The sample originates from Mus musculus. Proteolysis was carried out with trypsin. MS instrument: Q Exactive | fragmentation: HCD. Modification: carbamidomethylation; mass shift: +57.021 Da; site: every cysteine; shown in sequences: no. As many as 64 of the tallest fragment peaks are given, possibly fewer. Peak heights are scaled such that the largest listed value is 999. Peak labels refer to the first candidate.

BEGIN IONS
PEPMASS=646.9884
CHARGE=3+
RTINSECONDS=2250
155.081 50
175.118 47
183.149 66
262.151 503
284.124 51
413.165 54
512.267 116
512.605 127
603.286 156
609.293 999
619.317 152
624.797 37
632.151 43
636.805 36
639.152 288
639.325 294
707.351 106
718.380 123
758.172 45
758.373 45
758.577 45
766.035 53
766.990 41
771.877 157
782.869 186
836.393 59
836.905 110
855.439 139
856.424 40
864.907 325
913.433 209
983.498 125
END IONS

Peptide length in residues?
A total of 16 residues.

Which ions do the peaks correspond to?
- 175.118: y1 +R
- 262.151: y2 +S
- 619.317: y4 +K(gg)D
- 718.380: y5 +V
- 855.439: y6 +H
- 983.498: y7 +Q
- 707.351: y11++
- 771.877: y12++ +E
- 836.393: y13++ +E
- 864.907: y14++ +G
- 913.433: y15++ +P
- 609.293: y15+++
- 183.149: a2
- 155.081: internal PG
- 284.124: internal PGE
- 413.165: internal PGEE

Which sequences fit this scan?
IPGEETDTIQHVK(gg)DSR
Chance of being right: 99%